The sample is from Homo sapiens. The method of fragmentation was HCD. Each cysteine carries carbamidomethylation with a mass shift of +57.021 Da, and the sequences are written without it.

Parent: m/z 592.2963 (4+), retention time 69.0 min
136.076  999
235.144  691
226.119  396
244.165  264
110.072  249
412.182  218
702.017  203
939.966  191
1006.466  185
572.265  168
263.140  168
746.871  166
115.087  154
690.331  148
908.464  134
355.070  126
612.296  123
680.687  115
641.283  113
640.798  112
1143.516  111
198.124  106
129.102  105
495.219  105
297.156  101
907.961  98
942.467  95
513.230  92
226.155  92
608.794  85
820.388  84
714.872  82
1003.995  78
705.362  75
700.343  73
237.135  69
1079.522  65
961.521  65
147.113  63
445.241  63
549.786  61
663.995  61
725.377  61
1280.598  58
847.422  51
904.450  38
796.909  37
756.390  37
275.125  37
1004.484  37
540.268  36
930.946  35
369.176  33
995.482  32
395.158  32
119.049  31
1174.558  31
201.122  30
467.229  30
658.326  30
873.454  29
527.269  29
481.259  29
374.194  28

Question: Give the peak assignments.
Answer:
mz,ion
147.113,y1
244.165,y2
445.241,y4
705.362,y6
820.388,y7
1006.466,y8
1143.516,y9
572.265,y9^2
1280.598,y10
640.798,y10^2
690.331,y11^2
746.871,y12^2
904.450,y15^2
939.966,y16^2
1003.995,y17^2
702.017,y18^3
263.140,b2
129.102,y1-H2O
226.155,y2-H2O
756.390,y7-CH4SO
942.467,y8-CH4SO
495.219,y8-NH3^2
540.268,y9-CH4SO^2
608.794,y10-CH4SO^2
714.872,y12-CH4SO^2
907.961,y16-CH4SO^2
995.482,y17-NH3^2
235.144,a2
198.124,internal PQ-CO
201.122,internal TV
226.119,internal PQ
237.135,internal VH
275.125,internal HH
297.156,internal PQA
374.194,internal VHH
412.182,internal PQAD
513.230,internal PQADT
612.296,internal PQADTV
110.072,imm H
136.076,imm Y
908.464,y16-CH4SO^2 iso1

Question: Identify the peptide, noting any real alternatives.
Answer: VYPQADTVIVHHWDIM(ox)SNPK
Confidence: 0.99
Other candidates: none in contention